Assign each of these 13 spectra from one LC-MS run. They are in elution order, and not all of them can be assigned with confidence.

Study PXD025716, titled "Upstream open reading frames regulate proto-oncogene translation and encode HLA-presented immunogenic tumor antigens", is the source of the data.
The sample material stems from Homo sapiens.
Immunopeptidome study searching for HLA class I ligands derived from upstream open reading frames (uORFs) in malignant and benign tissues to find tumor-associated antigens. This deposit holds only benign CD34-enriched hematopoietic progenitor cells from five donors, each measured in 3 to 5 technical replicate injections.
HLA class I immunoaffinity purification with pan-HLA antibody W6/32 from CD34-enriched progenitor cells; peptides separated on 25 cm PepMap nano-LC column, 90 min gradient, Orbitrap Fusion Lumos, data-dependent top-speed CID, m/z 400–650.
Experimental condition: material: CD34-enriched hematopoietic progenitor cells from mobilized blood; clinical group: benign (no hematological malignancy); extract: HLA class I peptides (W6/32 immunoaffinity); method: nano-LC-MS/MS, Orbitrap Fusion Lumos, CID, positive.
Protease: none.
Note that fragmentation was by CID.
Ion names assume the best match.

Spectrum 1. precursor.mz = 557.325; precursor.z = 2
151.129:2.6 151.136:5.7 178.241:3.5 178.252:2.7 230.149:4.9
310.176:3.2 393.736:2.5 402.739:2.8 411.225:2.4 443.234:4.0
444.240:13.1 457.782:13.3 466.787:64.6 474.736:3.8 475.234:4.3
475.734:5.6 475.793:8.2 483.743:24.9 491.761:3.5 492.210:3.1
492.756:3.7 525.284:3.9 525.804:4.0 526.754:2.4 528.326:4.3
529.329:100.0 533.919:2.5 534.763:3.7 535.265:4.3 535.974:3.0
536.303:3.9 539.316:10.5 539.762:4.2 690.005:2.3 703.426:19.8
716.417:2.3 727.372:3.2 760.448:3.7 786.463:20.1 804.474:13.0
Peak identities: 310.176 y2 +KY, 411.225 y3 +T, 703.426 b6, 804.474 b7 +T, 402.739 b7++, 466.787 b8++ +K, 786.463 b7-H2O, 393.736 b7-H2O++, 457.782 b8-H2O++
Sequence: ARKSFLTKY (90%)
Matched intensity: 36%
Source protein: Activity-dependent neuroprotector homeobox protein (ADNP, Q9H2P0)
Protein's organism: Homo sapiens

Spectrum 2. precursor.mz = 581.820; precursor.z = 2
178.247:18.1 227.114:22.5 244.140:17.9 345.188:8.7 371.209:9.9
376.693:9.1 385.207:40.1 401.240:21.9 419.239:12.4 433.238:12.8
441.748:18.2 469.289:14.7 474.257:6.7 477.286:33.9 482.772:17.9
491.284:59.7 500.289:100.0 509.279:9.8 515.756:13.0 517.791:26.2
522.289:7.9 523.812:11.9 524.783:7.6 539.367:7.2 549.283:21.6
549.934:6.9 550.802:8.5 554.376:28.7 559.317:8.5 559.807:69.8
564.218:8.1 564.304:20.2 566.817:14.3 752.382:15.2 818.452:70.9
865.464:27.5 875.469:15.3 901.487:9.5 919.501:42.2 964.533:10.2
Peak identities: 818.452 y7, 919.501 y8 +T, 244.140 b2 +SR, 345.188 b3 +T, 385.207 b7++, 441.748 b8++ +I, 491.284 b9++ +V, 901.487 y8-H2O, 227.114 b2-NH3, 752.382 b7-NH3, 376.693 b7-NH3++, 865.464 b8-NH3, 433.238 b8-NH3++, 964.533 b9-NH3, 482.772 b9-NH3++
Sequence: SRTPGNRIVY (99%)
Matched intensity: 43%
Source protein: Large ribosomal subunit protein eL34 (RPL34, P49207)
Protein's organism: Homo sapiens

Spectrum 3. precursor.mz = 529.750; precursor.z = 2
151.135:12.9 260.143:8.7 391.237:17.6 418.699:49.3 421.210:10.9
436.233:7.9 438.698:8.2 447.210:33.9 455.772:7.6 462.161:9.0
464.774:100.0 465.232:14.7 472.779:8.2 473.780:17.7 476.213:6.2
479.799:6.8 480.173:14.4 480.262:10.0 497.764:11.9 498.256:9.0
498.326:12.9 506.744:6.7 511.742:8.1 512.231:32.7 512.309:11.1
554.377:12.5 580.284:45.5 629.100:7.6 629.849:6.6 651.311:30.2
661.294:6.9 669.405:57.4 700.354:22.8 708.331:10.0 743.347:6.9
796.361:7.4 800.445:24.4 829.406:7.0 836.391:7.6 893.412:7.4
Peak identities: 465.232 b4, 651.311 b5 +W, 708.331 b6 +G, 836.391 b7 +Q, 418.699 b7++, 893.412 b8 +G, 447.210 b8++, 438.698 b8-NH3++
Sequence: GRHNWGQGF (99%)
Matched intensity: 23%
Source protein: Derlin-1 (DERL1, Q9BUN8)
Protein's organism: Homo sapiens

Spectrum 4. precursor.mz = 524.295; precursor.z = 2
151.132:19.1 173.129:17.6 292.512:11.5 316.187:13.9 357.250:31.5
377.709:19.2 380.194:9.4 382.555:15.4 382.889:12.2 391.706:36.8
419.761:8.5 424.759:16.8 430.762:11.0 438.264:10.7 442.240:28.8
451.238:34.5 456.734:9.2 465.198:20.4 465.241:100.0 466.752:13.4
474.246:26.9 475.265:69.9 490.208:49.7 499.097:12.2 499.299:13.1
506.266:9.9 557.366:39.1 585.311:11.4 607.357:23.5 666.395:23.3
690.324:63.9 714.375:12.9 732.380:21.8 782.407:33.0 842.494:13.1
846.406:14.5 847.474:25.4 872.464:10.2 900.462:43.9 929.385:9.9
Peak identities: 847.474 y7, 666.395 b6, 424.759 b8-H2O++, 173.129 a2
Sequence: SISKIHSLY (90%)
Matched intensity: 9%
Source protein: Nuclear exosome regulator NRDE2 (NRDE2, Q9H7Z3)
Protein's organism: Homo sapiens

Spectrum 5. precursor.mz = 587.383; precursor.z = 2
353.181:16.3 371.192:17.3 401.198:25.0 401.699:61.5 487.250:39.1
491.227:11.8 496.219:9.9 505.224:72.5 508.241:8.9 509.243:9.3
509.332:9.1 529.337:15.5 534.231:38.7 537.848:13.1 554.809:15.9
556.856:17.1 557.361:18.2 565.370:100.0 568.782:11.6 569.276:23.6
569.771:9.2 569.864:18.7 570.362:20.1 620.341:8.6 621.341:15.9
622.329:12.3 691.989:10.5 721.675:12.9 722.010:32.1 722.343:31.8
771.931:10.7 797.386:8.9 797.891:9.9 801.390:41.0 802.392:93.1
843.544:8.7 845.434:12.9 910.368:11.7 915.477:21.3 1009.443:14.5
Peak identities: 509.332 y8++, 570.362 b4, 843.544 y7-H2O
Sequence: RRTRLILFV (90%)
Matched intensity: 4%
Source protein: ATP-dependent zinc metalloprotease YME1L1 (YME1L1, Q96TA2)
Protein's organism: Homo sapiens

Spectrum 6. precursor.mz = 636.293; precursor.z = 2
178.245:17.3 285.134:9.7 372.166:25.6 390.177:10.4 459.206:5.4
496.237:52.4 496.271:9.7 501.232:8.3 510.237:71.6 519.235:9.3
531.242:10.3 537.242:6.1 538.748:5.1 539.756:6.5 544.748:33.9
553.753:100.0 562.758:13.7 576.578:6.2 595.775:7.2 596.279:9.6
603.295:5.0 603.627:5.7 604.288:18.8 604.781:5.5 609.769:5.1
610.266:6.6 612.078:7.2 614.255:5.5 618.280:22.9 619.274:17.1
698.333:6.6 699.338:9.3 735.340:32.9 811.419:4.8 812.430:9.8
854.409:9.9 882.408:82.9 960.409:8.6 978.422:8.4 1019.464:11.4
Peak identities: 390.177 y3 +HSF, 537.242 y4 +F, 978.422 y7 +FYM, 735.340 b5, 882.408 b6 +F, 1019.464 b7 +H, 510.237 b7++, 553.753 b8++ +S, 372.166 y3-H2O, 519.235 y4-H2O, 960.409 y7-H2O, 501.232 b7-H2O++, 544.748 b8-H2O++, 854.409 a6, 285.134 internal FH
Sequence: HRFYMFHSF (99%)
Matched intensity: 61%
Source protein: Cyclin-K (CCNK, O75909)
Protein's organism: Homo sapiens

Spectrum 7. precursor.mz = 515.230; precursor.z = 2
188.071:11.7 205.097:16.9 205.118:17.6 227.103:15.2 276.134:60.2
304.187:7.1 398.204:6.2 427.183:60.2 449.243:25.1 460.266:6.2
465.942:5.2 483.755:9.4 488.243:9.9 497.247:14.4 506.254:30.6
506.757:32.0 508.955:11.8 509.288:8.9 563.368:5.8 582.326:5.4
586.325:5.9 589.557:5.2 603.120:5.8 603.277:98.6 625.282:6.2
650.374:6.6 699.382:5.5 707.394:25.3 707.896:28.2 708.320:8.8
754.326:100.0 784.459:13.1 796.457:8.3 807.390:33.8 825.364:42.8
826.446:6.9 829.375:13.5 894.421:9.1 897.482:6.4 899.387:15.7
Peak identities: 205.097 y1 +W, 276.134 y2 +A, 603.277 y5 +PTE, 829.375 y7 +PE, 427.183 b4, 625.282 b6 +PT, 754.326 b7 +E, 825.364 b8 +A, 227.103 internal EP
Sequence: AEPEPTEAW (99%)
Matched intensity: 51%
Source protein: Protein 4.1 (EPB41, P11171)
Protein's organism: Homo sapiens

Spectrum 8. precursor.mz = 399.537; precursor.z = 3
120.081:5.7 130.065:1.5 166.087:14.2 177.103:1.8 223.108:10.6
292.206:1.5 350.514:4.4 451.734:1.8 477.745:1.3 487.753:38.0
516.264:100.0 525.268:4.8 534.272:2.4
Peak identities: 166.087 y1 +F, 223.108 y2 +G, 487.753 b8++, 516.264 b9++ +G, 120.081 immonium F
Sequence: RRAFEAGWGF (60%)

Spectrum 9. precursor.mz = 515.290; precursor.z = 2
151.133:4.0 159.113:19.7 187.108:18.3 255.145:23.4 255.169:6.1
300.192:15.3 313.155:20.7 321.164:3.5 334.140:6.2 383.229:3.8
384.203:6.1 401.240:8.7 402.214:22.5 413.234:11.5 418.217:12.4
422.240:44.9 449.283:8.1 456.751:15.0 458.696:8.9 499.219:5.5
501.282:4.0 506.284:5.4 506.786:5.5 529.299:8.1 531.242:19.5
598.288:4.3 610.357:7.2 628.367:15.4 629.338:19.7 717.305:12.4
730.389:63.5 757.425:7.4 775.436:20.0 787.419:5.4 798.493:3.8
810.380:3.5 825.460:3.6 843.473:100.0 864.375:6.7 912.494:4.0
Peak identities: 255.145 y2 +HV, 402.214 y3 +F, 501.282 y4 +V, 629.338 y5 +Q, 730.389 y6 +T, 843.473 y7 +I, 422.240 y7++, 187.108 b2 +SV, 300.192 b3 +I, 401.240 b4 +T, 529.299 b5 +Q, 628.367 b6 +V, 775.436 b7 +F, 912.494 b8 +H, 456.751 b8++, 384.203 y3-H2O, 825.460 y7-H2O, 413.234 y7-H2O++, 383.229 b4-H2O, 610.357 b6-H2O, 757.425 b7-H2O, 159.113 a2, 506.284 precursor-H2O++, 506.786 precursor-H2O++ iso1
Sequence: SVITQVFHV (99%)
Matched intensity: 78%
Source protein: Vigilin (HDLBP, Q00341)
Protein's organism: Homo sapiens
Further peaks fit a co-eluting peptide: STDQVGEFF, charge 2, m/z 515.23; its peaks: 313.155 y2, 499.219 y4, 531.242 b5, 598.288 y5, 717.305 b7, 864.375 b8

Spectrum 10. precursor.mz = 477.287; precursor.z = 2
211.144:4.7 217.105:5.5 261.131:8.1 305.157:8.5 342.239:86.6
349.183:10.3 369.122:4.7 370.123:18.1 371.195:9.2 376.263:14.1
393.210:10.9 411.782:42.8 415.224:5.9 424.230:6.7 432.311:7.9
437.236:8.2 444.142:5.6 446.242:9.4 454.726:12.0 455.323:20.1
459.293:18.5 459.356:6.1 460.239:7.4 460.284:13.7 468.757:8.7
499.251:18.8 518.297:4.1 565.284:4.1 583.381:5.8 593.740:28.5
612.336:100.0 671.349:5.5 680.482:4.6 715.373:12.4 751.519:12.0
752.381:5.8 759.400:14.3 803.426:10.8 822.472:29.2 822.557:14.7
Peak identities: 342.239 y3 +PLL, 455.323 y4 +I, 583.381 y5 +Q, 371.195 b4, 499.251 b5 +Q, 612.336 b6 +I, 822.472 b8 +PL, 211.144 internal IP
Sequence: AVAEQIPLL (95%)
Matched intensity: 44%
Source protein: Talin-1 (TLN1, Q9Y490)
Protein's organism: Homo sapiens

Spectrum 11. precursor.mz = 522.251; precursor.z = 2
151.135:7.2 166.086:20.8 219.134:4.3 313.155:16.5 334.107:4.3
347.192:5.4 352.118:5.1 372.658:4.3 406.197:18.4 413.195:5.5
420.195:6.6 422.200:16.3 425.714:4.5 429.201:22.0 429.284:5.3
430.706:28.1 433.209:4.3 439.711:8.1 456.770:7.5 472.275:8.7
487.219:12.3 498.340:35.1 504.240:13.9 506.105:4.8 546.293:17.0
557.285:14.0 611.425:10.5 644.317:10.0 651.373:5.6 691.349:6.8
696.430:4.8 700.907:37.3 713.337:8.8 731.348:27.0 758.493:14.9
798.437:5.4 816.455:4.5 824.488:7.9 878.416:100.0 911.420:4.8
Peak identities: 166.086 y1 +F, 313.155 y2 +F, 487.219 y4 +SS, 557.285 b4, 644.317 b5 +S, 731.348 b6 +S, 878.416 b7 +F, 439.711 b7++, 713.337 b6-H2O, 430.706 b7-H2O++
Sequence: RWDVSSFF (95%)
Matched intensity: 45%
Source protein: RING finger protein 145 (RNF145, Q96MT1)
Protein's organism: Homo sapiens

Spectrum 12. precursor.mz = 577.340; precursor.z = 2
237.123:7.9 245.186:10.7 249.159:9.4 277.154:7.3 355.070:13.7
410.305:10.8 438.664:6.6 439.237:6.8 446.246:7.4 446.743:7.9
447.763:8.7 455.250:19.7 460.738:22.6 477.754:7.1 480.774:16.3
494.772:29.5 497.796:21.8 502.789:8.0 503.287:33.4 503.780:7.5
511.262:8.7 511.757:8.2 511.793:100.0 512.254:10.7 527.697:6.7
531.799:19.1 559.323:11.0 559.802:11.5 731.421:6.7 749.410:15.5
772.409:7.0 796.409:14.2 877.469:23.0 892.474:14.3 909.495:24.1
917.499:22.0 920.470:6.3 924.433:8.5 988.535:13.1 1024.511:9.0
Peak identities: 245.186 y2 +LL, 796.409 b6, 909.495 b7 +L, 455.250 b7++, 511.793 b8++ +L, 892.474 b7-NH3, 446.246 b7-H2O++, 502.789 b8-H2O++, 446.743 b7-H2O++ iso1
Sequence: QRWPEVLLL (90%)
Matched intensity: 34%
Source protein: TPR and ankyrin repeat-containing protein 1 (TRANK1, O15050)
Protein's organism: Homo sapiens
Further peaks fit a co-eluting peptide: IYQGRLWAF, charge 2, m/z 577.31; its peaks: 237.123 y2, 277.154 b2, 731.421 b6, 749.410 y6, 877.469 y7, 917.499 b7, 988.535 b8

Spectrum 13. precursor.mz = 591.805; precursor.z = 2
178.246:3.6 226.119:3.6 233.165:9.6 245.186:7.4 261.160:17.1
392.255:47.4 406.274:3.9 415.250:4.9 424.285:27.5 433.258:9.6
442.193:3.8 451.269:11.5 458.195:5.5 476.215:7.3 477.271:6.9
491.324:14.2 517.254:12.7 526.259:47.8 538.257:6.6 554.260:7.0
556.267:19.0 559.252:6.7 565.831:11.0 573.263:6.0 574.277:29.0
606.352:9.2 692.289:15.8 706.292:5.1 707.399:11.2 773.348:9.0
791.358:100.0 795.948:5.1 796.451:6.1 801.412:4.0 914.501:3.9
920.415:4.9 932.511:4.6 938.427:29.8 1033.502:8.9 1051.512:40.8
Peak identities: 245.186 y2 +LI, 392.255 y3 +F, 491.324 y4 +V, 606.352 y5 +D, 707.399 y6 +T, 932.511 y8 +PQ, 476.215 b4, 692.289 b6 +TD, 791.358 b7 +V, 938.427 b8 +F, 1051.512 b9 +L, 914.501 y8-H2O, 559.252 b5-H2O, 773.348 b7-H2O, 920.415 b8-H2O, 1033.502 b9-H2O, 226.119 internal PQ, 233.165 internal FL-CO, 261.160 internal FL, 442.193 internal PQTD
Sequence: SYPQTDVFLI (99%)
Matched intensity: 60%